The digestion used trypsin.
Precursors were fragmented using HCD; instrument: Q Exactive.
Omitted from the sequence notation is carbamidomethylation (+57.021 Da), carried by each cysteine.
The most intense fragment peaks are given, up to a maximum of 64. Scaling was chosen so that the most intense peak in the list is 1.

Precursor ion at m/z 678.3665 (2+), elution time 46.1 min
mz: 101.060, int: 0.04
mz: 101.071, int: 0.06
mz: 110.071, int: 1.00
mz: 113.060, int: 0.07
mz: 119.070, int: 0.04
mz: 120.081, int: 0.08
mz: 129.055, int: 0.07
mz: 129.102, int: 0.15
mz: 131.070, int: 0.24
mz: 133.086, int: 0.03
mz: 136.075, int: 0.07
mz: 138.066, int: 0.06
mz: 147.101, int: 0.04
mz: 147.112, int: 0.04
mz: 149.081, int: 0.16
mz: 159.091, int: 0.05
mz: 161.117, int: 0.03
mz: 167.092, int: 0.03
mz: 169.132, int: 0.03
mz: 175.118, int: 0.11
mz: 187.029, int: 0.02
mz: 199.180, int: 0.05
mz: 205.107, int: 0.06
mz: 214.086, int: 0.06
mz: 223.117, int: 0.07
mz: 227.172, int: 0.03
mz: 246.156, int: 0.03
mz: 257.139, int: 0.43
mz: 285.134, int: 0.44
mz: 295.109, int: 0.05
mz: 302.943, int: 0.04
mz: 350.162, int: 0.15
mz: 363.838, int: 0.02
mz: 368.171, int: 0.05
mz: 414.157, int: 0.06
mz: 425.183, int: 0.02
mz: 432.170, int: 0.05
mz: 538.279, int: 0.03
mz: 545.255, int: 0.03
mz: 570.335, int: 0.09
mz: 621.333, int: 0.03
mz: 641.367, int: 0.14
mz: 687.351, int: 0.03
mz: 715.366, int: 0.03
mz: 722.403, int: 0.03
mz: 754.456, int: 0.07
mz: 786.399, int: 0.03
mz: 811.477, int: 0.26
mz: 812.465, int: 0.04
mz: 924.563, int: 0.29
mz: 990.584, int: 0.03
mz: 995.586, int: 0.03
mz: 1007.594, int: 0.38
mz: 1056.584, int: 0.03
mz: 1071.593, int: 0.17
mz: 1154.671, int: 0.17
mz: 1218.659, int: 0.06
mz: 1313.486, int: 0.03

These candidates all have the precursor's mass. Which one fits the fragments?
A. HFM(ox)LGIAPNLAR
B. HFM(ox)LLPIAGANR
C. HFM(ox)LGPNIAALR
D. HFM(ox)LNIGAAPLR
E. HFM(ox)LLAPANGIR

Result: A, HFM(ox)LGIAPNLAR. Tally of matched b and y ions: 14 for A, 8 for B, 10 for C, 8 for D and 8 for E.

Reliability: 99%
What each peak is: 110.071 [immonium H], 120.081 [immonium F], 175.118 [y1], 246.156 [y2], 257.139 [a2], 285.134 [b2], 295.109 [internal-FM(ox)], 368.171 [b3-64], 414.157 [b3-18], 432.170 [b3], 538.279 [b5-64], 545.255 [b4], 570.335 [y5], 641.367 [y6], 715.366 [b6], 722.403 [b7-64], 754.456 [y7], 786.399 [b7], 811.477 [y8], 924.563 [y9], 1007.594 [y10-64], 1071.593 [y10], 1154.671 [y11-64], 1218.659 [y11]